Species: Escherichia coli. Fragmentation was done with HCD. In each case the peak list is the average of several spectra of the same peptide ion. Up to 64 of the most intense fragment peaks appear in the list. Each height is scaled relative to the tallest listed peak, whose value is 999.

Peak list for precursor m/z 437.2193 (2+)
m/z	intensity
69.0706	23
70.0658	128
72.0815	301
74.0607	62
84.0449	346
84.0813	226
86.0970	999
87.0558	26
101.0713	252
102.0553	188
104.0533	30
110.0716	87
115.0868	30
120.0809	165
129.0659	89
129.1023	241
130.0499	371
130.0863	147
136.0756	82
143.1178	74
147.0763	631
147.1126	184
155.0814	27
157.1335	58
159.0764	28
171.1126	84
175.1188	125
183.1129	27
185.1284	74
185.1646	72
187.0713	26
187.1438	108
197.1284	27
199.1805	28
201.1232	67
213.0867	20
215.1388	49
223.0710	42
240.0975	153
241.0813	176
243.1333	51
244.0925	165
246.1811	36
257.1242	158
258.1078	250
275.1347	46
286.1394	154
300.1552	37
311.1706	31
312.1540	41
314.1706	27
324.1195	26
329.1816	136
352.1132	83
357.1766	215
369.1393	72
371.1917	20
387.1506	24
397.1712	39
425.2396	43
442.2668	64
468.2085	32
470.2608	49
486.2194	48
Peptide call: IGDALEQQ
P(correct): 99%
Close rivals: none in contention
Molecular formula: C36H60N10O15 | Monoisotopic mass: 872.4240 Da | Protein match: Periplasmic chaperone PpiD (ppiD, P0ADY1) | Taxon: Escherichia coli | Order not shown by the fragments: I1-G2
Marked peaks:
69.0706	23	unknown
70.0658	128	unknown
72.0815	301	unknown
74.0607	62	unknown
84.0449	346	immonium E-H2O
84.0813	226	unknown
86.0970	999	immonium L/I
87.0558	26	unknown
101.0713	252	immonium Q
102.0553	188	immonium E
104.0533	30	unknown
110.0716	87	unknown
115.0868	30	unknown
120.0809	165	unknown
129.0659	89	y1-H2O
129.1023	241	unknown
130.0499	371	y1-NH3
130.0863	147	unknown
136.0756	82	unknown
143.1178	74	a2
147.0763	631	y1
147.1126	184	unknown
155.0814	27	unknown
157.1335	58	unknown
159.0764	28	unknown
171.1126	84	b2
175.1188	125	unknown
183.1129	27	unknown
185.1284	74	unknown
185.1646	72	unknown
187.0713	26	unknown
187.1438	108	unknown
197.1284	27	unknown
199.1805	28	unknown
201.1232	67	unknown
213.0867	20	unknown
215.1388	49	unknown
223.0710	42	unknown
240.0975	153	unknown
241.0813	176	unknown
243.1333	51	unknown
244.0925	165	internal-GDA
246.1811	36	unknown
257.1242	158	y2-H2O
258.1078	250	y2-NH3
275.1347	46	y2
286.1394	154	b3
300.1552	37	internal-DAL
311.1706	31	unknown
312.1540	41	unknown
314.1706	27	internal-ALE
324.1195	26	unknown
329.1816	136	a4
352.1132	83	unknown
357.1766	215	b4
369.1393	72	unknown
371.1917	20	internal-LEQ
387.1506	24	y3-NH3
397.1712	39	unknown
425.2396	43	unknown
442.2668	64	a5
468.2085	32	unknown
470.2608	49	b5
486.2194	48	unknown